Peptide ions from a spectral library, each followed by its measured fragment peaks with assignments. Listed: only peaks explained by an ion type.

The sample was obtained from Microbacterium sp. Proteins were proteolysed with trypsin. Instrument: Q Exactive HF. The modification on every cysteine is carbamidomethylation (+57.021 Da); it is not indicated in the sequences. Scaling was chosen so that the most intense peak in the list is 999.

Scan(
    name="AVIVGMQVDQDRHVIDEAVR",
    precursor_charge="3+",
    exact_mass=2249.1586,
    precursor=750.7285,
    mz=np.array([171.113,284.197,185.165,474.268,175.119,934.964,934.462,984.489,213.160,345.226,270.180,983.983,702.378,669.349,938.508,317.129,1040.517,440.286,416.195,158.092,589.298,925.951,801.454,355.273,228.134,383.264]),
    intensity=np.array([999,704,405,399,301,240,163,147,136,122,95,82,81,69,67,57,31,30,28,24,23,22,21,19,18,18]),
    label=["b2","b3","internal-VI-CO","y4","y1","y16++ M+1","y16++","y17++ M+1","internal-VI","y3","internal-IVG","y17++","y6","y11++","y8","internal-GMQ","y18++","b5","internal-VGMQ","y1-NH3","y5","y16-NH3++","y7","a4","internal-QV","b4"]
)
Conf.: confident

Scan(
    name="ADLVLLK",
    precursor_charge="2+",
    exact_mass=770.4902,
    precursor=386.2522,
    mz=np.array([86.097,185.165,147.113,72.082,260.197,187.072,213.161,159.077,373.282,300.155,129.102,130.087,326.243,84.082,472.349,328.187,585.434]),
    intensity=np.array([999,293,229,224,209,205,188,171,166,147,139,137,129,68,66,63,53]),
    label=["immonium L/I","internal-LV-CO","y1","immonium V","y2","b2","internal-LV","a2","y3","b3","y1-H2O","y1-NH3","internal-LVL","immonium K-NH3","y4","internal-DLV","y5"]
)
Conf.: confident

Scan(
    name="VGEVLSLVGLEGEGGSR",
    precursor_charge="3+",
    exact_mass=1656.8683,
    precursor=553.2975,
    mz=np.array([562.258,691.300,861.407,376.194,286.140,143.118,187.072,567.316,175.119,157.097,505.237,171.113,673.294,804.386,201.124,698.412,399.227,282.180,169.062,185.165,960.480,319.173,385.207,585.323,243.134,158.093,173.129,359.168,213.161,159.077,470.297,357.215,843.401,129.102,300.190,680.403,854.503,215.139,836.491,245.125,498.291,544.251,270.181,300.157,262.152,545.227,302.146,229.118,258.146]),
    intensity=np.array([999,730,673,623,360,348,206,191,186,185,174,171,137,114,112,103,98,96,93,91,90,87,83,79,78,78,77,73,70,69,69,67,65,62,55,41,40,40,39,35,34,33,30,28,27,26,25,23,22]),
    label=["y6","y7","y9","y4","b3","internal-GL-CO","internal-GE","b6-H2O","y1","b2","y5","internal-GL","y7-H2O","y8","internal-LS","b7","internal-GEVL","internal-VLS-H2O","internal-GE-H2O","internal-VL-CO","y10","y3","b4","b6","internal-LE","y1-NH3","internal-LS-CO","y4-NH3","internal-VL","internal-GE-CO","a5","a4","y9-H2O","a2","internal-VLS","b7-H2O","b9","internal-LE-CO","b9-H2O","y2-NH3","b5","y6-H2O","internal-LVG","internal-GLE","y2","y6-NH3","y3-NH3","internal-EV","a3"]
)
Conf.: confident